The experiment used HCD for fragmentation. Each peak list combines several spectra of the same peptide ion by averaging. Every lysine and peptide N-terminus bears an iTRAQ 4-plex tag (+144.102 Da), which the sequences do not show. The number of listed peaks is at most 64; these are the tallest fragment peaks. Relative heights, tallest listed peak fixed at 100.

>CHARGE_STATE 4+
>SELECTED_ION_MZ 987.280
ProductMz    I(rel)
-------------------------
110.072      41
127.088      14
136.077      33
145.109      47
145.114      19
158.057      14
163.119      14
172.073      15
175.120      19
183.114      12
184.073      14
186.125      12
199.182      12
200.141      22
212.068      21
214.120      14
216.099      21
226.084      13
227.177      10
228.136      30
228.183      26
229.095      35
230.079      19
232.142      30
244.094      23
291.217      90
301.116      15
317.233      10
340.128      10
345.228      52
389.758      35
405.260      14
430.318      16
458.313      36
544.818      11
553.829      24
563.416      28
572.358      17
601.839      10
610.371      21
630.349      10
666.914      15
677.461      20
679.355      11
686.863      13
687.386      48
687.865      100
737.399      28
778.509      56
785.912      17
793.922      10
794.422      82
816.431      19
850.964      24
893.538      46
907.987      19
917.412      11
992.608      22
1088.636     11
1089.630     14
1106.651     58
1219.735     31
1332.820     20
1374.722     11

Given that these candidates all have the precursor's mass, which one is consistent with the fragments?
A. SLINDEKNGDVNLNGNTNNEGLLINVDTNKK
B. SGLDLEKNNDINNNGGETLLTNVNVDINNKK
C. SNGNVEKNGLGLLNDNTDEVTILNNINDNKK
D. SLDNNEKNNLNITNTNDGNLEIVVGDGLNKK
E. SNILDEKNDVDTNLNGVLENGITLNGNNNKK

A fits best.

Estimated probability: 99%
Matched peaks: 291.217 is y1 +K, 563.416 is y2 +K, 677.461 is y3 +N, 778.509 is y4 +T, 389.758 is y4^2, 893.538 is y5 +D, 992.608 is y6 +V, 1106.651 is y7 +N, 553.829 is y7^2, 1219.735 is y8 +I, 610.371 is y8^2, 1332.820 is y9 +L, 666.914 is y9^2, 232.142 is b1 +S, 345.228 is b2 +L, 458.313 is b3 +I, 572.358 is b4 +N, 687.386 is b5 +D, 816.431 is b6 +E, 1088.636 is b7 +K, 544.818 is b7^2, 601.839 is b8^2 +N, 630.349 is b9^2 +G, 1374.722 is b10 +D, 687.865 is b10^2, 737.399 is b11^2 +V, 794.422 is b12^2 +N, 850.964 is b13^2 +L, 907.987 is b14^2 +N, 1089.630 is y7-17, 679.355 is b10-17^2, 785.912 is b12-17^2, 317.233 is a2, 430.318 is a3, 172.073 is internal NG, 186.125 is internal VN-28, 199.182 is internal LI-28, 200.141 is internal IN-28, 214.120 is internal VN, 216.099 is internal NT, 226.084 is internal NE-18, 227.177 is internal LI, 228.136 is internal IN, 229.095 is internal NN, 230.079 is internal ND, 244.094 is internal NE, 301.116 is internal NEG, 145.109 is tag ion